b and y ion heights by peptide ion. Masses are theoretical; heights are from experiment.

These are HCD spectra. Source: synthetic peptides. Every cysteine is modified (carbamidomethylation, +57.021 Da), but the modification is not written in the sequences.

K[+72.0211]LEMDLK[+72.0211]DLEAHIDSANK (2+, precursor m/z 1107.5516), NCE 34
	147.11;12 y(1)
	261.16;21 y(2)
	314.21;70 b(2)
	332.19;5 y(3)
	419.22;30 y(4)
	443.25;100 b(3)
	534.25;36 y(5)
	574.29;10 b(4)
	647.34;26 y(6)
	689.32;29 b(5)
	706.85;3 y(12) 2+
	784.39;44 b(12) 2+
	784.39;44 y(7)
	802.40;8 b(6)
	820.91;4 y(14) 2+
	855.43;32 y(8)
	984.47;27 y(9)
	1002.52;12 b(7)
	1097.56;32 y(10)
	1117.54;5 b(8)
	1212.59;45 y(11)
	1230.63;4 b(9)
	1359.67;16 b(10)
	1412.70;43 y(12)
	1525.79;16 y(13)
	1567.77;4 b(12)
	1640.81;19 y(14)
	1771.85;9 y(15)
	1795.88;3 b(14)
	1900.90;8 y(16)

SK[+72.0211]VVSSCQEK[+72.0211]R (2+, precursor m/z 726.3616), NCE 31
	175.12;51 y(1)
	287.17;15 b(5) 2+
	288.16;100 b(2)
	375.24;4 y(2)
	387.22;54 b(3)
	474.73;1 b(8) 2+
	486.29;16 b(4)
	504.28;5 y(3)
	573.32;3 b(5)
	582.79;1 y(9) 2+
	660.36;2 b(6)
	682.85;1 y(10) 2+
	879.40;3 y(6)
	948.45;1 b(8)
	1065.50;1 y(8)
	1277.60;1 b(10)

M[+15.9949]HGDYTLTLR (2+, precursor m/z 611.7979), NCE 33
	175.12;15 y(1)
	285.10;20 b(2)
	288.20;3 y(2)
	342.12;3 b(3)
	389.25;7 y(3)
	457.15;3 b(4)
	502.33;6 y(4)
	538.28;33 y(9) 2+
	603.38;12 y(5)
	620.21;1 b(5)
	721.26;1 b(6)
	766.45;26 y(6)
	834.35;1 b(7)
	881.47;16 y(7)
	935.39;1 b(8)
	938.49;100 y(8)
	1048.48;1 b(9)
	1075.55;10 y(9)

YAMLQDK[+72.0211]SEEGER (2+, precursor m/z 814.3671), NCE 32
	175.12;15 y(1)
	235.11;100 b(2)
	304.16;2 y(2)
	361.18;16 y(3)
	366.15;46 b(3)
	461.72;1 b(7) 2+
	479.23;8 b(4)
	490.23;15 y(4)
	575.25;3 y(9) 2+
	607.29;4 b(5)
	619.27;7 y(5)
	631.80;6 y(10) 2+
	706.30;53 y(6)
	722.32;7 b(6)
	906.42;38 y(7)
	922.43;1 b(7)
	1021.44;53 y(8)
	1149.50;61 y(9)
	1262.59;43 y(10)
	1267.55;1 b(10)
	1393.63;12 y(11)
	1464.66;1 y(12)

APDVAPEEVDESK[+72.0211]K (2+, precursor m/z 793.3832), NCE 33
	147.11;16 y(1)
	169.10;11 b(2)
	284.12;53 b(3)
	347.23;8 y(2)
	383.19;54 b(4)
	434.26;11 y(3)
	454.23;18 b(5)
	563.30;15 y(4)
	566.77;9 y(9) 2+
	678.33;16 y(5)
	757.86;5 y(13) 2+
	777.40;8 y(6)
	906.44;17 y(7)
	1035.48;9 y(8)
	1132.54;100 y(9)
	1203.57;38 y(10)
	1302.64;6 y(11)
	1417.67;6 y(12)

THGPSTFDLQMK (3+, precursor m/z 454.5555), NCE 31
	147.11;43 y(1)
	197.10;1 b(4) 2+
	239.11;34 b(2)
	240.61;1 b(5) 2+
	260.15;10 y(4) 2+
	278.15;34 y(2)
	291.14;1 b(6) 2+
	296.14;14 b(3)
	317.67;1 y(5) 2+
	391.20;20 y(6) 2+
	406.21;30 y(3)
	422.19;1 b(8) 2+
	480.22;19 b(5)
	485.24;1 y(8) 2+
	519.30;47 y(4)
	581.27;38 b(6)
	634.32;100 y(5)
	728.34;5 b(7)
	781.39;17 y(6)
	843.36;6 b(8)
	882.44;1 y(7)
	956.45;1 b(9)
	1084.51;1 b(10)

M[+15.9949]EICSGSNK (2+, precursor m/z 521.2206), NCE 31
	147.11;46 y(1)
	261.16;33 y(2)
	277.09;100 b(2)
	348.19;32 y(3)
	390.17;67 b(3)
	405.21;20 y(4)
	492.24;49 y(5)

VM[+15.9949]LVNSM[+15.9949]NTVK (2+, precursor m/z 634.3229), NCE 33
	147.11;15 y(1)
	246.18;5 y(2)
	247.11;100 b(2)
	347.23;6 y(3)
	360.20;50 b(3)
	405.19;2 y(7) 2+
	459.26;2 b(4)
	461.27;9 y(4)
	584.79;5 y(10) 2+
	608.31;6 y(5)
	695.34;17 y(6)
	809.38;61 y(7)
	908.45;42 y(8)
	1021.53;58 y(9)
	1168.57;3 y(10)